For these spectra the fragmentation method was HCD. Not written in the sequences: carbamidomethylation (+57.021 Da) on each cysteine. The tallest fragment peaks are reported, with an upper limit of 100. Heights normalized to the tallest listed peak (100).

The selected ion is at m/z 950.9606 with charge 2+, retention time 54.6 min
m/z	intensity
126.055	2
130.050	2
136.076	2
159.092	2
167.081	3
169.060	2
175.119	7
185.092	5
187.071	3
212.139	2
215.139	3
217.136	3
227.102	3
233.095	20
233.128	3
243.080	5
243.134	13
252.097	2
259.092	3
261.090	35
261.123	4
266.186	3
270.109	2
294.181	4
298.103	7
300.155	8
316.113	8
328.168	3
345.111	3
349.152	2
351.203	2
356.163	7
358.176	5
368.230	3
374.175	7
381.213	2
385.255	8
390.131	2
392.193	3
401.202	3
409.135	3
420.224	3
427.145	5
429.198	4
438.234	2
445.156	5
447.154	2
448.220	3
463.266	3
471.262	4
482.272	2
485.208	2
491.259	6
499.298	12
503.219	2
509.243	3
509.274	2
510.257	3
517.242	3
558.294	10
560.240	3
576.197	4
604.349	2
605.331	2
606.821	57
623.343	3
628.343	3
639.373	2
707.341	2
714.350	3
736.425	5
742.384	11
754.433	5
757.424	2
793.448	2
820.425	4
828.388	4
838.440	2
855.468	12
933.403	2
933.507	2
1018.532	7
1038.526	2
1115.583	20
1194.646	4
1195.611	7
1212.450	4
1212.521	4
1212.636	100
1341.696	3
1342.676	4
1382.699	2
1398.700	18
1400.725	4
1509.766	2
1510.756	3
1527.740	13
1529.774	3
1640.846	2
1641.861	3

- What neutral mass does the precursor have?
  M = (m/z − 1.00728) × 2 = 1899.907 Da.

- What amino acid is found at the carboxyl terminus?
  R = arginine.

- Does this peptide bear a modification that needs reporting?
  No, none to report.

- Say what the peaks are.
  175.119: y1+, 385.255: y3+, 499.298: y4+, 628.343: y5+, 742.384: y6+, 855.468: y7+, 1018.532: y8+, 1115.583: y9+, 558.294: y9++, 1212.636: y10+, 606.821: y10++, 1398.700: y12+, 1527.740: y13+, 261.090: b2+, 374.175: b3+, 503.219: b4+, 560.240: b5+, 368.230: y3-NH3+, 482.272: y4-NH3+, 838.440: y7-NH3+, 1195.611: y10-NH3+, 243.080: b2-H2O+, 356.163: b3-H2O+, 485.208: b4-H2O+, 233.095: a2+, 169.060: int. EG-H2O, 187.071: int. EG, 215.139: int. IE-CO, 227.102: int. EP, 233.128: int. PY-CO, 243.134: int. IE, 261.123: int. PY, 298.103: int. EGE-H2O, 300.155: int. IEG, 316.113: int. EGE, 358.176: int. PPY, 429.198: int. IEGE, 471.262: int. PPYL, 714.350: int. PPYLNE, 136.076: imm. Y

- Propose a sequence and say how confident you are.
    EMIEGEPPYLNENPLR | very high, 99%

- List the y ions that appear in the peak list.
  y1, y3, y4, y5, y6, y7, y8, y9, y10, y12 and y13.

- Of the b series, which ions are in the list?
  b2, b3, b4 and b5.

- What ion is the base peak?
  That's y10+ at m/z 1212.636, in other words the last 10 residues (PPYLNENPLR), charge 1+.

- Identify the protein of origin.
  Serine/threonine-protein kinase PAK 1 (PAK1, Q13153), residues 456 to 471.